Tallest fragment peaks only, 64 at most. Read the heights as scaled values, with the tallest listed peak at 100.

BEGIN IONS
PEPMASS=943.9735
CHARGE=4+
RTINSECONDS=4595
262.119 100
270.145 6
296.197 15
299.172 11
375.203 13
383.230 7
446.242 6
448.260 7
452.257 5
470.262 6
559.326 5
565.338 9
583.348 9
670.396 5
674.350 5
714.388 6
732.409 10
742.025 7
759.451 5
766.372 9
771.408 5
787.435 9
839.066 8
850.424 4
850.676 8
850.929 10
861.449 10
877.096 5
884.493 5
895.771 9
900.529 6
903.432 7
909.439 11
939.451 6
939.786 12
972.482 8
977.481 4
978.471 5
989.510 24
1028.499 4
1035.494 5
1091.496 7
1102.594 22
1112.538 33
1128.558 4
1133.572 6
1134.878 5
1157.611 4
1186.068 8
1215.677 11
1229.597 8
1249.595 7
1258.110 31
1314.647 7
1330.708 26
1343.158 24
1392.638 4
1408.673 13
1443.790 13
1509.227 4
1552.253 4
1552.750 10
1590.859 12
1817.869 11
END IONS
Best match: FNIPVVSSLMGLGSFPATHPQSLGMLGMHGTFEANK, probability 90%
Theoretical neutral mass: 3771.8575 Da; Matched intensity: 63%; Protein's organism: Photorhabdus laumondii; Order not shown by the fragments: F1-N2, P4-V6, S7-L9, P16-A17, T18-H19, P20-L23, G24-L26, G27-M28, G30-K36
Peaks accounted for: 262.119 [b2]; 270.145 [int. PAT]; 296.197 [int. PVV]; 375.203 [b3]; 383.230 [int. PVVS]; 470.262 [int. PVVSS]; 583.348 [int. PVVSSL]; 670.396 [b6]; 742.025 [y21+++]; 766.372 [y7]; 839.066 [y24+++]; 850.424 [y33++++]; 850.676 [y33++++ 13C]; 850.929 [y33++++ 13C2]; 895.771 [y26+++]; 903.432 [y8]; 909.439 [y17++]; 939.451 [y27+++]; 939.786 [y27+++ 13C]; 1028.499 [y19++]; 1091.496 [y10]; 1112.538 [y21++]; 1128.558 [b11-NH3]; 1133.572 [y33+++]; 1186.068 [y22++]; 1229.597 [y23++]; 1249.595 [y24-NH3++]; 1258.110 [y24++]; 1314.647 [y25++]; 1343.158 [y26++]; 1392.638 [y13]; 1408.673 [y27++]; 1552.253 [y30++]; 1552.750 [y30++ 13C]; 1817.869 [y17]

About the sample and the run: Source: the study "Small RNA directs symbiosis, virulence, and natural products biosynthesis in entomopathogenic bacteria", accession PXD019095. The biological material was derived from Photorhabdus laumondii. The digesting enzyme was trypsin. Instrument used: Q Exactive.